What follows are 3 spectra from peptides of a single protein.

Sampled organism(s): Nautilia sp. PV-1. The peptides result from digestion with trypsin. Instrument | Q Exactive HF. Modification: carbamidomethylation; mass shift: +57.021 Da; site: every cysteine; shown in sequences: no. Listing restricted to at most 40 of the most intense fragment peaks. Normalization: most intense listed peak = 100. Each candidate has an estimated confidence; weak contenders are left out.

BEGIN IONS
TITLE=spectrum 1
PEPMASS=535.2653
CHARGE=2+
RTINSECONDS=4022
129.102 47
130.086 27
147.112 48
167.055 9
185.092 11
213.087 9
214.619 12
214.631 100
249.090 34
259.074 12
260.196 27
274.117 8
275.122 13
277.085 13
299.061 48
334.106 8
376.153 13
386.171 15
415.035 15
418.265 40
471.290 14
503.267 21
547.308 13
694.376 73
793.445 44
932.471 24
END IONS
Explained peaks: y1-H2O at 129.102 | y1-NH3 at 130.086 | y1 at 147.112 | b2-CH4SO at 213.087 | a2 at 249.090 | b2-H2O at 259.074 | y2 at 260.196 | b2 at 277.085 | b3 at 376.153 | y4 at 418.265 | prec-CH4SO^2 at 503.267 | y5 at 547.308 | y6 at 694.376 | y7 at 793.445
Top hit: M(+15.99)EVFETGIK - 0.99

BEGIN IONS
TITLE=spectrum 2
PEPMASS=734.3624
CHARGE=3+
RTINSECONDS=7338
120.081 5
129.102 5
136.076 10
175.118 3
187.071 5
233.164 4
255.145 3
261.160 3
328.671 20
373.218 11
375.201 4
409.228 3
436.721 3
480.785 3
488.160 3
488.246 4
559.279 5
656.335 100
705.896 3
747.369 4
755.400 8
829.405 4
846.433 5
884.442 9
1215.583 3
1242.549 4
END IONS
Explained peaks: Imm-F at 120.081 | y1 at 175.118 | int. GE at 187.071 | a2 at 233.164 | y2-NH3 at 255.145 | b2 at 261.160 | y6^2 at 328.671 | y3 at 373.218 | b3 at 375.201 | y4 at 488.246 | y5 at 559.279 | y6 at 656.335 | b7 at 747.369 | y7 at 755.400 | b8-NH3 at 829.405 | b8 at 846.433 | y8 at 884.442 | y12 at 1242.549
Top hit: IFNVTGDVIDGGEEVPADTPR - 0.99

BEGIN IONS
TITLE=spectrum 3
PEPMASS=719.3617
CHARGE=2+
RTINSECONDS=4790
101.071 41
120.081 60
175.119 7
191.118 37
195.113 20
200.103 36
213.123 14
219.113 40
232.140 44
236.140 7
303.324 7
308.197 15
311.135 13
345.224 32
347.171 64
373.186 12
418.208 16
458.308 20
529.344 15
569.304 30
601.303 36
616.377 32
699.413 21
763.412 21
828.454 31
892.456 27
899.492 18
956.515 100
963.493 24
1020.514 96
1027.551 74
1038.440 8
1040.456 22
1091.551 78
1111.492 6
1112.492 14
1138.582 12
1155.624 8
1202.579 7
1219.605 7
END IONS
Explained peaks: Imm-Q at 101.071 | Imm-F at 120.081 | y1 at 175.119 | a2 at 191.118 | int. AQ at 200.103 | b2 at 219.113 | y2 at 232.140 | y3 at 345.224 | b3 at 347.171 | b4 at 418.208 | y4 at 458.308 | y5 at 529.344 | y12-H2O^2 at 601.303 | y6 at 616.377 | y7-CH4SO at 699.413 | y7 at 763.412 | y8-CH4SO at 828.454 | y8 at 892.456 | y9-CH4SO at 899.492 | y10-CH4SO at 956.515 | y9 at 963.493 | y10 at 1020.514 | y11-CH4SO at 1027.551 | y11 at 1091.551 | y12-NH3 at 1202.579 | y12 at 1219.605
Top hit: FAQAGAEM(+15.99)SALLGR - 0.99

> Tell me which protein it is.
ATP synthase subunit beta (atpD, B9L7Y7, Nautilia profundicola).

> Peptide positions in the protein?
IFNVTGDVIDGGEEVPADTPR (90-110), MEVFETGIK (127-135), FAQAGAEMSALLGR (252-265).

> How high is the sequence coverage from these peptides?
Together they cover 44 out of 468 residues (9%).